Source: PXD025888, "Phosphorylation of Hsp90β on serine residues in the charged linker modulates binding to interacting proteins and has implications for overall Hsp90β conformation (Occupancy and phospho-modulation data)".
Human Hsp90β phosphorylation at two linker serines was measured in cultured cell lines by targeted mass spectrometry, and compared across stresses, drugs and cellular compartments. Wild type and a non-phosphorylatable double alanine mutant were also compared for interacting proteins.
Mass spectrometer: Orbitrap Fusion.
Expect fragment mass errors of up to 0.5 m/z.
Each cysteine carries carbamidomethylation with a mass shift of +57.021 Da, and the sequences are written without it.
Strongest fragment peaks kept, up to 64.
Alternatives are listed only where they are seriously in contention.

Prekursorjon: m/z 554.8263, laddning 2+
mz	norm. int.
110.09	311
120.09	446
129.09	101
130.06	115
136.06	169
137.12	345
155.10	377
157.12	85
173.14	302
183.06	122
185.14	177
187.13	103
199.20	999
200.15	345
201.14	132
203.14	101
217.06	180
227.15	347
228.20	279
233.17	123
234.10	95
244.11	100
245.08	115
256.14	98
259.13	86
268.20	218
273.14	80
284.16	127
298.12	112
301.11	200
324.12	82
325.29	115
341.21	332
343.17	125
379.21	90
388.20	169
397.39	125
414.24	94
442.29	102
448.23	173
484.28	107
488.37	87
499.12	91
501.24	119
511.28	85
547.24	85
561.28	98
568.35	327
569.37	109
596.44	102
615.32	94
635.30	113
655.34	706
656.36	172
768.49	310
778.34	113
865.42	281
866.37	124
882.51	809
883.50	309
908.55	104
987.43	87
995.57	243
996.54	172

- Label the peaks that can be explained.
  y1 +K(+8) at 155.10 | y2 +L at 268.20 | y3 +E at 397.39 | y4 +N at 511.28 | y5 +G at 568.35 | y6 +S at 655.34 | y7 +L at 768.49 | y8 +N at 882.51 | y9 +L at 995.57 | b2 +IL at 227.15 | b3 +N at 341.21 | y1-H2O at 137.12 | y3-H2O at 379.21 | y8-NH3 at 865.42 | b3-NH3 at 324.12 | a2 at 199.20 | y5 iso1 at 569.37 | y6 iso1 at 656.36 | y8-NH3 iso1 at 866.37 | y8 iso1 at 883.50 | y9 iso1 at 996.54

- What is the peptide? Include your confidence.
  ILNLSGNELK(+8) - 99%

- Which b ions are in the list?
  b2 and b3.

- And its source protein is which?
  Nuclear RNA export factor 1 (NXF1, Q9UBU9), residues 295 to 304.

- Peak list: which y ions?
  y1, y2, y3, y4, y5, y6, y7, y8 and y9.